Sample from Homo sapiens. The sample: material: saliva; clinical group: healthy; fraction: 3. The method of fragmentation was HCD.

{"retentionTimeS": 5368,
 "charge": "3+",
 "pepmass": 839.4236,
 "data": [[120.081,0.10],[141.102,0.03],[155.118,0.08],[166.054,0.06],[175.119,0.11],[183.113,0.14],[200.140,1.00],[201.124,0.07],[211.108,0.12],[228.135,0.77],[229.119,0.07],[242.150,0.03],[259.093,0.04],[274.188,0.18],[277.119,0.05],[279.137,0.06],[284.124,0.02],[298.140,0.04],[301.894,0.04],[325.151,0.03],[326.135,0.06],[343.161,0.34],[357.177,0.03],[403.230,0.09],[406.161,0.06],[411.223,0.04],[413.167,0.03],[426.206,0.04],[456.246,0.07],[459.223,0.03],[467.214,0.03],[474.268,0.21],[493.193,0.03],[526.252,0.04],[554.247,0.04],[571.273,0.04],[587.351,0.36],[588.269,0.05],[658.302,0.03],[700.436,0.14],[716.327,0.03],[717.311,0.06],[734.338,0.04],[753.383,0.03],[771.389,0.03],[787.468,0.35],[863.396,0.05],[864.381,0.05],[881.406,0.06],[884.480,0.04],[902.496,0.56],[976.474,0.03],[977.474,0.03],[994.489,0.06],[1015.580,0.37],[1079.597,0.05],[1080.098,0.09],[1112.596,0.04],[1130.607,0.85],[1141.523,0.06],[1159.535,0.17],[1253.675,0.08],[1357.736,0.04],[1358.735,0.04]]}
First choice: [+43.0058]-SVVLSMDNNRNLDLDSIIAEVR
Confidence: strong
Next best: none found
PTMs: carbamylation on the N-terminus; Elemental formula: C104H178N32O38S; Error: -8.4 ppm; Intensity explained: 73%; From protein: Keratin, type II cytoskeletal 4 (KRT4, P19013); Protein positions: 291-312; Precursor neutral mass: 2515.249 Da; Residues the ladder does not order: S1-R10, N11-L12
Peak identities: 200.140 (internal NL-CO), 1130.607 (y10), 228.135 (internal NL), 902.496 (y8), 1015.580 (y9), 587.351 (y5), 787.468 (y7), 343.161 (internal NLD), 474.268 (y4), 274.188 (y2), 183.113 (internal LS-H2O), 700.436 (y6), 175.119 (y1), 403.230 (y3), 229.119 (internal LD), 201.124 (internal LS), 456.246 (internal NLDL), 571.273 (b10-H2O²⁺), 1112.596 (y10-H2O), 884.480 (y8-H2O), 1358.735 (y12 iso1), 1357.736 (y12)